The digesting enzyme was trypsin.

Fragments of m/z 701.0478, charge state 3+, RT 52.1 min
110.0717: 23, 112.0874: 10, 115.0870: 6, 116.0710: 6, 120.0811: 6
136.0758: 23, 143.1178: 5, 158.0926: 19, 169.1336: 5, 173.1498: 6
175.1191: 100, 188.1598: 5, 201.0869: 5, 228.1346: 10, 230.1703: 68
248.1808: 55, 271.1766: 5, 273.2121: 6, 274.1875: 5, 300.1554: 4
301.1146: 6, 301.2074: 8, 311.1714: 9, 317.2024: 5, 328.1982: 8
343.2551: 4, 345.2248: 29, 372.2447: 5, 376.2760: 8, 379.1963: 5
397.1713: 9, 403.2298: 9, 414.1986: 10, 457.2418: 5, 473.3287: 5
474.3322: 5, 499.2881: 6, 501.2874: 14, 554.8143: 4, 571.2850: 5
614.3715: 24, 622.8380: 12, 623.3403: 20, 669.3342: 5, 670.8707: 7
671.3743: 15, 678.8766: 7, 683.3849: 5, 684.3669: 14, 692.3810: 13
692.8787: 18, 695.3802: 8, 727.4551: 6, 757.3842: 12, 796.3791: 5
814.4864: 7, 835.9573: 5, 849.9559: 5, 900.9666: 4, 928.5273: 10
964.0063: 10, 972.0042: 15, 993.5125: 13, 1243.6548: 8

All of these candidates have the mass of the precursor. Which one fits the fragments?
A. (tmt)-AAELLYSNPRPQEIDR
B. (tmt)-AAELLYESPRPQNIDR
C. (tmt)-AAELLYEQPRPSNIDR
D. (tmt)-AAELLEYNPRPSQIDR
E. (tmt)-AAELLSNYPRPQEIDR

Selected: E, (tmt)-AAELLSNYPRPQEIDR.

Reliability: very high
Ions assigned: 175.1191 [y1] | 403.2298 [y3] | 757.3842 [y6] | 379.1963 [y6(2+)] | 457.2418 [y7(2+)] | 900.9666 [y15(2+)] | 301.2074 [b1] | 372.2447 [b2] | 501.2874 [b3] | 614.3715 [b4] | 727.4551 [b5] | 814.4864 [b6] | 928.5273 [b7] | 849.9559 [b13(2+)] | 964.0063 [b15(2+)] | 158.0926 [y1-NH3] | 993.5125 [y8-NH3] | 273.2121 [a1] | 112.0874 [immonium R-NH3] | 136.0758 [immonium Y] | 230.1703 [intact tag]